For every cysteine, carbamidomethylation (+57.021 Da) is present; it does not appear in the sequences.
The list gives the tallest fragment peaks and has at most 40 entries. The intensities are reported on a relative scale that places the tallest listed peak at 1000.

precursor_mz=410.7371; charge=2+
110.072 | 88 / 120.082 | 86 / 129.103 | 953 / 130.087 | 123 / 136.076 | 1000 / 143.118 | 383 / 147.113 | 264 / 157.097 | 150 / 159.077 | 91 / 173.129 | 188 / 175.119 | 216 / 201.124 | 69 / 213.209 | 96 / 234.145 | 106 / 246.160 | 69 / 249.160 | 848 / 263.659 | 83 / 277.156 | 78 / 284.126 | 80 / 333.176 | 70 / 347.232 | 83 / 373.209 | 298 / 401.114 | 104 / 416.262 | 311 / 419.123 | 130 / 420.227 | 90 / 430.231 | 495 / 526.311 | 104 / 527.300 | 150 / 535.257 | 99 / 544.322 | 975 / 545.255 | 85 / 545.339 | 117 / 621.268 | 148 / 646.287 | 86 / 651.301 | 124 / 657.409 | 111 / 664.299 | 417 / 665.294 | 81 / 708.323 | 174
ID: YIQAVAR - very high
Precursor mass error: -0.8 ppm
Share of listed intensity explained: 40%
Bond coverage: 4 of 6
From protein: HEAT repeat-containing protein 1 (heatr1, Q7SY48)
Location: 1557-1563
Neutral mass: 819.460 Da
Residues whose order the peaks leave open: A4-A6
Ion assignments:
imm(Y): 136.076
y5: 544.322
a2: 249.160
y4: 416.262
y1: 175.119
y5-NH3: 527.300
y6: 657.409
b2: 277.156

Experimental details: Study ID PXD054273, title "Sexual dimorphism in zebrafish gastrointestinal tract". Species of origin: Danio rerio. Experimental condition: material: gastrointestinal tract. The sample was digested using trypsin. Instrument: Q Exactive HF (fragmentation by HCD).